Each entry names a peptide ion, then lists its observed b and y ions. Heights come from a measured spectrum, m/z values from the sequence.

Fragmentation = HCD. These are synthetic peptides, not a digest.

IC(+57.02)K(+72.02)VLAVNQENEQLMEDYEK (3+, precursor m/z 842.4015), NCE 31
147.113 45 y1
276.155 33 y2
407.668 2 y6(2+)
439.219 43 y3
528.239 4 y8(2+)
554.246 49 y4
592.761 1 y9(2+)
649.782 1 y10(2+)
683.288 66 y5
714.303 2 y11(2+)
799.896 2 b13(2+)
814.329 100 y6
920.407 3 y15(2+)
927.413 73 y7
1026.483 7 y17(2+)
1055.471 35 y8
1126.541 1 y18(2+)
1184.514 26 y9
1298.557 50 y10
1427.599 18 y11
1555.658 2 y12
1669.701 3 y13

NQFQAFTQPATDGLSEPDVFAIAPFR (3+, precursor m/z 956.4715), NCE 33
175.119 11 y1
243.109 27 b2
390.177 13 b3
419.240 25 y3
490.277 42 y4
518.236 7 b4
566.811 2 y10(2+)
589.273 14 b5
603.361 15 y5
674.398 21 y6
736.341 8 b6
821.467 28 y7
837.389 4 b7
920.535 22 y8
951.983 3 y18(2+)
965.448 11 b8
1035.562 6 y9
1132.615 100 y10
1261.658 17 y11
1348.690 37 y12
1406.634 1 b13
1461.774 3 y13
1518.795 6 y14
1633.822 3 y15
1734.870 3 y16

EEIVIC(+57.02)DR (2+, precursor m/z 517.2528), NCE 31
175.119 41 y1
259.092 47 b2
282.134 7 y4(2+)
290.146 6 y2
331.668 4 y5(2+)
372.177 14 b3
388.210 1 y6(2+)
450.177 49 y3
471.245 6 b4
563.261 100 y4
662.329 89 y5
775.413 24 y6
904.456 1 y7

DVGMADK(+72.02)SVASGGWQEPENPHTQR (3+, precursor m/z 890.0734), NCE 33
175.119 19 y1
215.103 21 b2
272.124 48 b3
303.178 11 y2
404.225 13 y3
489.741 19 y8(2+)
541.284 6 y4
618.292 5 y10(2+)
638.337 51 y5
752.380 12 y6
811.869 7 y14(2+)
847.388 17 y15(2+)
881.422 7 y7
940.438 6 y17(2+)
978.475 100 y8
1040.496 7 y18(2+)
1098.009 6 y19(2+)
1107.518 30 y9
1133.514 9 b11
1133.528 9 y20(2+)
1227.559 7 y22(2+)
1235.576 22 y10
1478.677 7 y12
1535.699 12 y13
1622.731 8 y14
1693.768 12 y15

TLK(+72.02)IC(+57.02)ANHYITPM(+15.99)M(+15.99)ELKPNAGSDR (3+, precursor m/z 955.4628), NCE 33
175.119 34 y1
215.139 9 b2
415.255 41 b3
479.259 4 y9(2+)
505.237 6 y5
528.339 7 b4
716.332 100 y7
739.342 13 y13(2+)
789.866 7 y14(2+)
844.427 24 y8
957.511 15 y9
1086.554 5 y10
1233.589 6 y11

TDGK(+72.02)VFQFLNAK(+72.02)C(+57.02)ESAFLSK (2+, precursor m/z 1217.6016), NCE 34
147.113 37 y1
217.082 36 b2
234.145 41 y2
347.229 39 y3
474.219 100 b4
494.297 39 y4
652.366 35 y6
781.409 34 y7

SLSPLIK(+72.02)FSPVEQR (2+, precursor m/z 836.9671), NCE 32
175.119 24 y1
201.123 38 b2
288.155 10 b3
303.178 18 y2
385.208 13 b4
432.220 2 y3
498.292 8 b5
531.783 6 y8(2+)
611.376 29 b6
628.341 33 y5
685.882 8 b12(2+)
693.393 25 y11(2+)
715.373 69 y6
811.492 4 b7
862.442 89 y7
1045.593 1 b9
1062.558 100 y8
1175.642 44 y9
1288.726 1 y10
1385.779 6 y11
1472.811 9 y12

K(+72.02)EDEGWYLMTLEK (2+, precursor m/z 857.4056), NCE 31
147.113 76 y1
276.155 42 y2
330.166 100 b2
389.239 38 y3
409.172 3 b6(2+)
445.193 32 b3
490.287 49 y4
547.245 3 b8(2+)
574.235 23 b4
621.328 24 y5
635.313 3 y10(2+)
719.832 13 b11(2+)
734.412 26 y6
757.348 17 y12(2+)
784.353 28 b12(2+)
817.336 14 b6
897.475 53 y7
1083.554 16 y8
1140.576 50 y9
1269.618 17 y10
1384.645 38 y11
1513.688 6 y12

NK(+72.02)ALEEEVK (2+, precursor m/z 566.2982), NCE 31
147.113 41 y1
246.181 12 y2
315.166 34 b2
375.224 5 y3
379.190 2 b6(2+)
386.203 15 b3
499.287 2 b4
504.266 9 y4
509.277 6 y8(2+)
628.330 7 b5
633.309 21 y5
746.393 28 y6
757.373 3 b6
817.430 100 y7
1017.546 1 y8

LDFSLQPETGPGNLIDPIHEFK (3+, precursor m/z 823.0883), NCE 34
147.113 38 y1
229.118 61 b2
294.181 18 y2
376.187 13 b3
423.224 9 y3
443.227 7 y7(2+)
463.219 17 b4
560.283 37 y4
576.303 6 b5
690.370 7 y12(2+)
704.361 8 b6
769.404 7 y14(2+)
770.420 100 y6
882.452 27 y16(2+)
885.446 31 y7
998.531 29 y8
1111.615 9 y9
1282.679 6 y11
1379.732 12 y12
1436.753 13 y13
1537.801 8 y14

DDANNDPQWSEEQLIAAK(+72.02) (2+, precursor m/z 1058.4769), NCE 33
231.061 100 b2
302.098 72 b3
416.141 59 b4
530.184 46 b5
645.211 96 b6
742.264 16 b7
870.322 36 b8